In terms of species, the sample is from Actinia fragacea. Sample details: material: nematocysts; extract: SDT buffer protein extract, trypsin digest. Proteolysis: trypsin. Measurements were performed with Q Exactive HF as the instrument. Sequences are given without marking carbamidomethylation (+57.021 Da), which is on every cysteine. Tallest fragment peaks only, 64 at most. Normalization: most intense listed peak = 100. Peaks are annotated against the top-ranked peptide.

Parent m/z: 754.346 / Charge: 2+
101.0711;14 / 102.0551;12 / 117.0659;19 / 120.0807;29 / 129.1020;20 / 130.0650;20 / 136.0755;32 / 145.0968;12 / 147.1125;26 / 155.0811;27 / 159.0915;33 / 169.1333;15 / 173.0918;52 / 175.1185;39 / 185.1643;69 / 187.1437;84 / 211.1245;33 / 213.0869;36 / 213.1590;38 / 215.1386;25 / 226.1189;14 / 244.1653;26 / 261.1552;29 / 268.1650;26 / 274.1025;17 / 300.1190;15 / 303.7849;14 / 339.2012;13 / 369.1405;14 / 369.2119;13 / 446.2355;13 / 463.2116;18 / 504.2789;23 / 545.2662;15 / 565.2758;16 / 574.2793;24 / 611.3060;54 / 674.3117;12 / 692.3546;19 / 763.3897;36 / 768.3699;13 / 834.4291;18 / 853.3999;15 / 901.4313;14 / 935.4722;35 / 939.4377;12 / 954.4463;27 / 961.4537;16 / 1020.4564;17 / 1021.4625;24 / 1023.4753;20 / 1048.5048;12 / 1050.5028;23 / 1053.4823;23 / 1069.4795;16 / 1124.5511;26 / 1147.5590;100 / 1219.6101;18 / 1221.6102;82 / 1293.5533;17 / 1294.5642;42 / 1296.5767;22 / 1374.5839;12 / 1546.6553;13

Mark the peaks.
175.1185 = y1; 692.3546 = y5; 763.3897 = y6; 834.4291 = y7; 935.4722 = y8; 1050.5028 = y9; 1147.5590 = y10; 574.2793 = y10^2; 274.1025 = b3; 565.2758 = y10-18^2; 102.0551 = a1; 300.1190 = internal-SPD

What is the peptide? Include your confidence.
ESGSPDTAAMCLIR, 99%

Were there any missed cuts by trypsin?
Missed cleavages: none.